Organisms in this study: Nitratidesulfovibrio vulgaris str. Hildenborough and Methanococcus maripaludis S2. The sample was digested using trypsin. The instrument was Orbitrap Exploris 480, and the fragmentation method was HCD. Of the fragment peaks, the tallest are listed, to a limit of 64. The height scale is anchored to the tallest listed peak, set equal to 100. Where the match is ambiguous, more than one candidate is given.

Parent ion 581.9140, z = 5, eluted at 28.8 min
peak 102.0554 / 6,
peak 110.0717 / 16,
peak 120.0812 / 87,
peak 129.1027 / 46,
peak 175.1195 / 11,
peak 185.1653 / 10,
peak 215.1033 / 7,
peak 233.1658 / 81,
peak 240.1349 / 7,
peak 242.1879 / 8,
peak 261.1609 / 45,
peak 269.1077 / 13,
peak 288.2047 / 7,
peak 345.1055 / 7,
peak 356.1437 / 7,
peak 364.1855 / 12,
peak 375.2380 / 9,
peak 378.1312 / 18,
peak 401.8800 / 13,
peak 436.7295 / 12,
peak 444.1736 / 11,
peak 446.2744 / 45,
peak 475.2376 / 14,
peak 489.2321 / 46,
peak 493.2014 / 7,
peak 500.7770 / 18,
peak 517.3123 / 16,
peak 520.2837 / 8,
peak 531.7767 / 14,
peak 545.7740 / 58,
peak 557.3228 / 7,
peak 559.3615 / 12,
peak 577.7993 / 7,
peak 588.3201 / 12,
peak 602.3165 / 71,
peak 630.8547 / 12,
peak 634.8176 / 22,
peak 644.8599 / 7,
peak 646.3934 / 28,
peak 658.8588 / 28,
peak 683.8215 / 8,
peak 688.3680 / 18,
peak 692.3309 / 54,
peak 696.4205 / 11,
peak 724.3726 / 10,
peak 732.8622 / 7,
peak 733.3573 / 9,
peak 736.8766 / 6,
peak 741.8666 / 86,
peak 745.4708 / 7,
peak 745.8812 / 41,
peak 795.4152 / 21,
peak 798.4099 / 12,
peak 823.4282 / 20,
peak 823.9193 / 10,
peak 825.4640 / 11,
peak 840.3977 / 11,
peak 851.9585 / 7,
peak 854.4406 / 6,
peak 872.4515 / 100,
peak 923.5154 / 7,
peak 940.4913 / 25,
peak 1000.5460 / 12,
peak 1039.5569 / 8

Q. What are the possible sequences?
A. MHSHPLHHLLIVDDFLKPEEAGTLR, 99%

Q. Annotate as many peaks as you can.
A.
| m/z | ion |
|---|---|
| 175.1195 | y1 |
| 288.2047 | y2 |
| 446.2744 | y4 |
| 517.3123 | y5 |
| 872.4515 | y8 |
| 436.7295 | y8++ |
| 1000.5460 | y9 |
| 500.7770 | y9++ |
| 557.3228 | y10++ |
| 630.8547 | y11++ |
| 688.3680 | y12++ |
| 745.8812 | y13++ |
| 795.4152 | y14++ |
| 851.9585 | y15++ |
| 269.1077 | b2 |
| 356.1437 | b3 |
| 493.2014 | b4 |
| 840.3977 | b7 |
| 489.2321 | b8++ |
| 545.7740 | b9++ |
| 364.1855 | b9+++ |
| 602.3165 | b10++ |
| 401.8800 | b10+++ |
| 658.8588 | b11++ |
| 823.4282 | b14++ |
| 854.4406 | y8-H2O |
| 736.8766 | y13-H2O++ |
| 215.1033 | int(VD) |
| 242.1879 | int(LK) |
| 378.1312 | int(DDF) |
| 102.0554 | immonium E |
| 110.0717 | immonium H |
| 120.0812 | immonium F |
Another precursor seems to contribute: FLVDNDVDEHIASIR (3+, m/z 581.63): b2 261.1609, y3 375.2380, y5 559.3615, y6 696.4205, y7 825.4640, y8 940.4913, y9 1039.5569